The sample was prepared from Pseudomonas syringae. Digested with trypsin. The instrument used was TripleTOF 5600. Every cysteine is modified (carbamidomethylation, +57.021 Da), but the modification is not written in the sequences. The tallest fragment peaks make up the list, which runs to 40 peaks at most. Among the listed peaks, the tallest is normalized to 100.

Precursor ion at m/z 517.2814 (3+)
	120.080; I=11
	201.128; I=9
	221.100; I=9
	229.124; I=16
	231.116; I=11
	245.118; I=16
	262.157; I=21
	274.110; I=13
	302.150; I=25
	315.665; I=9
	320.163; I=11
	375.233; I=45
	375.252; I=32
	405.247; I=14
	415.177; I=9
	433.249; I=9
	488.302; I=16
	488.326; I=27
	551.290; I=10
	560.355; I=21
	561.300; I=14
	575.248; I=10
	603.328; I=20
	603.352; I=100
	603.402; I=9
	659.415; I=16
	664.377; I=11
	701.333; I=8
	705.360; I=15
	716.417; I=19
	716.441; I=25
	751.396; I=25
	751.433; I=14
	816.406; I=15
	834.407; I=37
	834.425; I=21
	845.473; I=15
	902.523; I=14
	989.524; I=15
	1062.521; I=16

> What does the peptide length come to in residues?
It has 14 residues.

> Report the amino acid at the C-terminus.
Arginine (R)

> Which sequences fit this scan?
{"FTALQSGEIDILSR": "99%"}

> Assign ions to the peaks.
120.080 [imm F]; 231.116 [b2-H2O]; 262.157 [y2]; 302.150 [b3-H2O]; 320.163 [b3]; 375.233 [y3]; 433.249 [b4]; 488.326 [y4]; 561.300 [b5]; 603.352 [y5]; 705.360 [b7]; 716.441 [y6]; 816.406 [b8-H2O]; 834.407 [b8]; 845.473 [y7]; 989.524 [y9]; 1062.521 [b10]

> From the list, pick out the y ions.
y2, y3, y4, y5, y6, y7 and y9.

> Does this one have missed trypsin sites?
No site was missed.

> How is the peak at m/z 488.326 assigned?
The signal at m/z 488.326 corresponds to y4, namely the last 4 residues (ILSR), charge 1+.